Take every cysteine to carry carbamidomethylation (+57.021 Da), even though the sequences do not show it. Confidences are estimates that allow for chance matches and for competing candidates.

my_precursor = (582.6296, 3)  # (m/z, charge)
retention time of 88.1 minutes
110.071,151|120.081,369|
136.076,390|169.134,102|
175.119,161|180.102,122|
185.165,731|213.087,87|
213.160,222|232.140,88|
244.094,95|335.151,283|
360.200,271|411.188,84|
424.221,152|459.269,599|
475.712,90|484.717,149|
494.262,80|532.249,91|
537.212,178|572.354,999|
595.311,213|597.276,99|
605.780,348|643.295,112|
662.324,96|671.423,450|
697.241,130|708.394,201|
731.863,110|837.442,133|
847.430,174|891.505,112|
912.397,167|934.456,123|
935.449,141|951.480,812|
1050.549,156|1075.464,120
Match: EAIDVDPDGYVLVQGR (secure)
Chemical formula: C76H120N20O27; Monoisotopic mass: 1744.8632 Da; Precursor error: +2.2 ppm; Matched intensity: 39%; Source protein: Thioredoxin reductase (trxB, P9WHH1); Position in protein: 259-274; Species: Mycobacterium tuberculosis; Neutral mass: 1744.867 Da; Residues the ladder does not order: E1-D6, P7-D8
Marked peaks:
m/z 136.076: imm(Y)
m/z 175.119: y1
m/z 232.140: y2
m/z 360.200: y3
m/z 411.188: b4-H2O
m/z 459.269: y4
m/z 572.354: y5
m/z 643.295: b6
m/z 671.423: y6
m/z 891.505: y8
m/z 912.397: b9
m/z 1075.464: b10

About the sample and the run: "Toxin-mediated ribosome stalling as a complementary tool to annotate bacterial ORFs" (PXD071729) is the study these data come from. The sample derives from Mycobacterium tuberculosis H37Rv. Proteolytic enzyme: trypsin. Instrument: Orbitrap Eclipse.